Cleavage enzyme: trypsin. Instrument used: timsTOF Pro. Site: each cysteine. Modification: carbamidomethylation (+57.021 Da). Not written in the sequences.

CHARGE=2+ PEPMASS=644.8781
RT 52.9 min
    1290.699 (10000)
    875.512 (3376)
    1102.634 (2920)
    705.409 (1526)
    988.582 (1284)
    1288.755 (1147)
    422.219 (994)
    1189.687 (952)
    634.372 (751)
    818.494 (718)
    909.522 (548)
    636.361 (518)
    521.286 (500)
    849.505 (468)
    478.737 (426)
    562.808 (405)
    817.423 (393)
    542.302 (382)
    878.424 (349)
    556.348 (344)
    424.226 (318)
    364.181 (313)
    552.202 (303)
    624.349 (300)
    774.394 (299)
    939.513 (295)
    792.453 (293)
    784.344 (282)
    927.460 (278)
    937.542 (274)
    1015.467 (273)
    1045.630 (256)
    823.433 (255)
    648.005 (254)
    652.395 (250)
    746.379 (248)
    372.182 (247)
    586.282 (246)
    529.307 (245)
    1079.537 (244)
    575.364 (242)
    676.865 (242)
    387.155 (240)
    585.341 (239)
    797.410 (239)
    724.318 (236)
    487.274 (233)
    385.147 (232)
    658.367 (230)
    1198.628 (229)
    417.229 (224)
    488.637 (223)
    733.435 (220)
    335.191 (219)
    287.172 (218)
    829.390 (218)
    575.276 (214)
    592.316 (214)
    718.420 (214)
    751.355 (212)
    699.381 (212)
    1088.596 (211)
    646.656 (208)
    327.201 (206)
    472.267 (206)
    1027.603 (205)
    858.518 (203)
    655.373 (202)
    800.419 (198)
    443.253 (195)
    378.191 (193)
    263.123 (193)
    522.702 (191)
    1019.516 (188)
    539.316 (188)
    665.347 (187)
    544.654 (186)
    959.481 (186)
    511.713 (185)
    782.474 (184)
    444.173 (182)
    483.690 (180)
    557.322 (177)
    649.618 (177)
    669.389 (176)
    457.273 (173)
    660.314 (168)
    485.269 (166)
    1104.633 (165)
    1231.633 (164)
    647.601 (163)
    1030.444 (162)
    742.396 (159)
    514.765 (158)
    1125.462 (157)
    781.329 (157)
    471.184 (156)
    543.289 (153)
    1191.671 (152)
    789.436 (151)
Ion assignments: 335.191: y3 +TSK, 422.219: y4 +S, 521.286: y5 +V, 634.372: y6 +I, 705.409: y7 +A, 1102.634: y12, 1189.687: y13 +S, 485.269: b6, 655.373: b8 +VA, 849.505: b10-H2O, 457.273: a6, 636.361: precursor-NH3(2+), 327.201: int GLGV
Interpretation: VSAGLGVAIVSTSK (confident)
Modified residues: none; Formula: C56H101N15O19; Mass error: +1.4 ppm; Share of listed intensity explained: 21%; Cleavages seen: 8 of 13; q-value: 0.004; Termini: one end was not made by the enzyme; Order taken from the database: A3-G6, T12-K14